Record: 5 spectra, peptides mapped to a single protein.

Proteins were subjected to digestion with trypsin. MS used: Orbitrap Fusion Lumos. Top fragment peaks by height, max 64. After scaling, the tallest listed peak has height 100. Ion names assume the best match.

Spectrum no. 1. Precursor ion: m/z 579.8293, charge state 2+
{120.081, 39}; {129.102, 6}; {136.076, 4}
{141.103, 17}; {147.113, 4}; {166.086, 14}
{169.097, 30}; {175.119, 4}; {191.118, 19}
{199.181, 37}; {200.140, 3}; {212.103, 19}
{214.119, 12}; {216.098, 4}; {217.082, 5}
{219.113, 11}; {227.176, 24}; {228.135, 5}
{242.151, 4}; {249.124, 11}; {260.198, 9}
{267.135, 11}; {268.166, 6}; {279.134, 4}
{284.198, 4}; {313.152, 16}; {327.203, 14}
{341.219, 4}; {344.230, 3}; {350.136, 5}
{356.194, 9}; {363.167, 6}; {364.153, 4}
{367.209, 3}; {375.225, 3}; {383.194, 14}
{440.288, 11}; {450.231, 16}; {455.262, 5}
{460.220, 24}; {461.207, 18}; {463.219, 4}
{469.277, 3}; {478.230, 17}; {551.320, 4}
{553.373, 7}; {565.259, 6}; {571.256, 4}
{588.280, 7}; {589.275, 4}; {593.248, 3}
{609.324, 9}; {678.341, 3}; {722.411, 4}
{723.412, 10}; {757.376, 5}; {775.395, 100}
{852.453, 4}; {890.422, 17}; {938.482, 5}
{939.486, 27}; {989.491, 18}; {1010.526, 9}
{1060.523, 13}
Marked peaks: 166.086 y1 | 267.135 y2 | 478.230 y4 | 227.176 b2 | 440.288 b4 | 553.373 b5 | 249.124 y2-H2O | 363.167 y3-H2O | 364.153 y3-NH3 | 460.220 y4-H2O | 461.207 y4-NH3 | 588.280 y5-H2O | 199.181 a2 | 313.152 internal PNT | 327.203 internal IVN | 356.194 internal NLQ | 455.262 internal VNLQ | 120.081 imm. F
Peptide: LIVNLQPNTF
P(correct): 99%

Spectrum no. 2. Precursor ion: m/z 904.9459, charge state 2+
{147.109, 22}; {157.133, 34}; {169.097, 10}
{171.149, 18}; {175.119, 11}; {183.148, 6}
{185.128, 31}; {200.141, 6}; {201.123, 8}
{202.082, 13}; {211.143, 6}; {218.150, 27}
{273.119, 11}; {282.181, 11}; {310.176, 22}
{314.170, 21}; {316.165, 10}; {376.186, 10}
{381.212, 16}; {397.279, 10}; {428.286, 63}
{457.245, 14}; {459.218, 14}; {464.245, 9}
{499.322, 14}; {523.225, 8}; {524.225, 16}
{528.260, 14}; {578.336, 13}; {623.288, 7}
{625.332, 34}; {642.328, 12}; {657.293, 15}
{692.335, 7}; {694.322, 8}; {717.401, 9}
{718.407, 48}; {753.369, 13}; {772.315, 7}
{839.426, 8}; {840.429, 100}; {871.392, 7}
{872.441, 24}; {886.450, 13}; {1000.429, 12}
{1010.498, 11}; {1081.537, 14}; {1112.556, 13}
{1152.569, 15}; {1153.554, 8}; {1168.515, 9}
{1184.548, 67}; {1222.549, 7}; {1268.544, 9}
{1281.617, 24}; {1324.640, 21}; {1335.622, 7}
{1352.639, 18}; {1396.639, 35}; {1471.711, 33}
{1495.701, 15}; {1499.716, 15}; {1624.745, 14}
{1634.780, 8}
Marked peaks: 310.176 y2 | 457.245 y3 | 625.332 y5 | 1010.498 y8 | 1081.537 y9 | 1152.569 y10 | 1396.639 y12 | 1495.701 y13 | 1624.745 y14 | 185.128 b2 | 314.170 b3 | 528.260 b5 | 657.293 b6 | 1184.548 b11 | 1281.617 b12 | 1352.639 b13 | 1499.716 b14 | 1335.622 b13-NH3 | 157.133 a2 | 1324.640 a13 | 1471.711 a14 | 316.165 internal PAF
Peptide: AIEVDEAANRDPAFYK
P(correct): 99%

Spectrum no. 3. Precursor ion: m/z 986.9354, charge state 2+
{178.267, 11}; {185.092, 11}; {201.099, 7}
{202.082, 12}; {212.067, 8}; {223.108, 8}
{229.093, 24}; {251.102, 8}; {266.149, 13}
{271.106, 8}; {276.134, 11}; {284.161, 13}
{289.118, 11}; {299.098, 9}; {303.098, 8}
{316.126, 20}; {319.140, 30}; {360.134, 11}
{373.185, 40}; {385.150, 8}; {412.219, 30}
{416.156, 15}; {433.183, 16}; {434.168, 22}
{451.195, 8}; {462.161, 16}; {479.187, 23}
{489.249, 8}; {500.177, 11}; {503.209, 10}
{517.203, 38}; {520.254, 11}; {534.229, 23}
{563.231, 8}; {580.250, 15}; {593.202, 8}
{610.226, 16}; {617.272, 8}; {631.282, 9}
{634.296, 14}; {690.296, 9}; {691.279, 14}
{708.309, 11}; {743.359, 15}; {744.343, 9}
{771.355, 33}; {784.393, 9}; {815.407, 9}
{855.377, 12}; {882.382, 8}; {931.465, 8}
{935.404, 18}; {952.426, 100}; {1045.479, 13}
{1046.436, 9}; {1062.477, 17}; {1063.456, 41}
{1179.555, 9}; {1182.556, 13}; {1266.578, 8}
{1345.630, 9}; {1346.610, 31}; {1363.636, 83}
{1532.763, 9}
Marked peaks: 319.140 y2 | 433.183 y3 | 580.250 y4 | 708.309 y5 | 855.377 y6 | 952.426 y7 | 1179.555 y9 | 1266.578 y10 | 1363.636 y11 | 251.102 b2 | 479.187 b4 | 610.226 b5 | 416.156 y3-NH3 | 691.279 y5-NH3 | 935.404 y7-NH3 | 1063.456 y8-NH3 | 1345.630 y11-H2O | 1346.610 y11-NH3 | 462.161 b4-NH3 | 593.202 b5-NH3 | 223.108 a2 | 451.195 a4 | 185.092 internal PS | 201.099 internal NN-CO | 202.082 internal SN | 229.093 internal NN | 266.149 internal PSV-H2O | 276.134 internal FQ | 284.161 internal PSV | 316.126 internal SNN | 360.134 internal NNM | 373.185 internal QPF | 412.219 internal PSVQ | 520.254 internal PFQF | 634.296 internal PFQFN | 771.355 internal PFQFNH
Peptide: YSNNMPSVQPFQFNHY
P(correct): 99%

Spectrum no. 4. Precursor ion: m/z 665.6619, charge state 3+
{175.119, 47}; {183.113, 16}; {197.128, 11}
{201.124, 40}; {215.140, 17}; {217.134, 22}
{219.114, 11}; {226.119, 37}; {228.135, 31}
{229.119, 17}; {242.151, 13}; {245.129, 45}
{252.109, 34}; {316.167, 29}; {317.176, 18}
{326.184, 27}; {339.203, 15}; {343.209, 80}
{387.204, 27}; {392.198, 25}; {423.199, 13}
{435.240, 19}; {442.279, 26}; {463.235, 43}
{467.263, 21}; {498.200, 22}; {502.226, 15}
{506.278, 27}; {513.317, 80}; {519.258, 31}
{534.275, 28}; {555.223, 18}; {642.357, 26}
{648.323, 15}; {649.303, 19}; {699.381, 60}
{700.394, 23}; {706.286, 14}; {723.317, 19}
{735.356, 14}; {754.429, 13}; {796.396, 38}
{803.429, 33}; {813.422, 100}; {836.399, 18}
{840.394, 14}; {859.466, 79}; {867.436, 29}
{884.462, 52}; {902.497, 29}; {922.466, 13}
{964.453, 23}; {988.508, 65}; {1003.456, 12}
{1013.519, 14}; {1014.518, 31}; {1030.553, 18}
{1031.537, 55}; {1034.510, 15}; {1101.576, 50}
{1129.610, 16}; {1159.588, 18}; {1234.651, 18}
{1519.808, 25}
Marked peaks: 175.119 y1 | 343.209 y3 | 442.279 y4 | 513.317 y5 | 642.357 y6 | 699.381 y7 | 813.422 y8 | 884.462 y9 | 1031.537 y10 | 1159.588 y11 | 498.200 b4 | 723.317 b6 | 836.399 b7 | 964.453 b8 | 326.184 y3-NH3 | 796.396 y8-NH3 | 867.436 y9-NH3 | 1013.519 y10-H2O | 706.286 b6-NH3 | 197.128 internal VP | 219.114 internal FA | 226.119 internal PQ | 242.151 internal QL | 339.203 internal PQL | 467.263 internal PQLQ
Peptide: YGYNPQLQFANGEAVPAR
P(correct): 99%

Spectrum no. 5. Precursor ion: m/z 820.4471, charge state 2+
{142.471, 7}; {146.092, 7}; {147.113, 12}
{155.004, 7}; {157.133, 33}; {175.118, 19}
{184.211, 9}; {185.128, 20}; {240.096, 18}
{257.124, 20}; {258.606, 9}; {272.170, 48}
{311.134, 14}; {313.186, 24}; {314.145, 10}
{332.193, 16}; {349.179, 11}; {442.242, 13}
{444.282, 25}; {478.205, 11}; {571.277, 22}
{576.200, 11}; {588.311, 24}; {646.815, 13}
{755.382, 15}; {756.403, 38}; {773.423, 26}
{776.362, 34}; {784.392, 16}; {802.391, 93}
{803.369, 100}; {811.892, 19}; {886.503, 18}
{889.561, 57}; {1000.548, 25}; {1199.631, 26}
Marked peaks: 147.113 y1 | 332.193 y3 | 588.311 y5 | 773.423 y6 | 886.503 y7 | 1000.548 y8 | 1199.631 y10 | 185.128 b2 | 313.186 b3 | 442.242 y4-H2O | 571.277 y5-NH3 | 756.403 y6-NH3 | 157.133 a2 | 314.145 internal AQN
Peptide: AIQQAQNLK[Carbamidomethyl]QQGQK
P(correct): 90%

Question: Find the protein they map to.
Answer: Hemocyanin/hexamerin middle domain-containing protein (g.21749, A0A1B6FNL6, Cuerna arida).

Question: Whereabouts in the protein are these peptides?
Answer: LIVNLQPNTF (40-49), AIQQAQNLKQQGQK (171-184), YSNNMPSVQPFQFNHY (294-309), YGYNPQLQFANGEAVPAR (312-329), AIEVDEAANRDPAFYK (430-445).

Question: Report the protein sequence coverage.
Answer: The peptides include 74 of the 451 residues of the protein (16%).